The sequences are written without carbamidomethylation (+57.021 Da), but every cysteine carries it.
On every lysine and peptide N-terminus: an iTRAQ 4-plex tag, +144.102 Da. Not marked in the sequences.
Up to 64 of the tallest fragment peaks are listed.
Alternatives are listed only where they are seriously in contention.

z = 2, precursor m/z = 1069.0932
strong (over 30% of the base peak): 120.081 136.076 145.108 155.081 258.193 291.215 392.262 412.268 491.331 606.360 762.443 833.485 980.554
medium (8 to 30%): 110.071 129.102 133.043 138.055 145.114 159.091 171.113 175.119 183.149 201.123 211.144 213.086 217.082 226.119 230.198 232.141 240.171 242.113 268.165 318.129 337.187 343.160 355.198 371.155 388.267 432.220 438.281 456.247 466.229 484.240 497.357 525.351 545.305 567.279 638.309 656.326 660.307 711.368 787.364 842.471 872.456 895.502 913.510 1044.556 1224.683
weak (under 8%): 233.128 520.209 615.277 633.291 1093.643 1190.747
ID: LPGISETAMIFAGVDVTK, probability 0.99
Modifications: only the fixed ones
Calculated monoisotopic mass: 2136.1744 Da
Explained intensity: 66%
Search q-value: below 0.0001
Order not fixed by the main ion series: P2-G3, S5-T7, G13-V14
Peak identities: 291.22 y1, 392.26 y2, 491.33 y3, 606.36 y4, 762.44 y6, 833.49 y7, 980.55 y8, 1093.64 y9, 1224.68 y10, 258.19 b1, 412.27 b3, 525.35 b4, 842.47 b7, 913.51 b8, 1044.56 b9, 895.50 b8-H2O, 230.20 a1, 497.36 a4, 155.08 PG internal, 171.11 GI internal, 201.12 IS internal, 217.08 SE internal, 268.17 PGI internal, 318.13 SET internal, 343.16 AGVD internal, 355.20 PGIS internal, 484.24 PGISE internal, 120.08 imm(F), 145.11 cleaved tag

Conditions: Species sampled: Mus musculus. The sample: material: sperm; itraq mix: Cmtm4 knockout and wild type. The proteins were cleaved with trypsin. Tandem mass spectra were obtained on Q Exactive.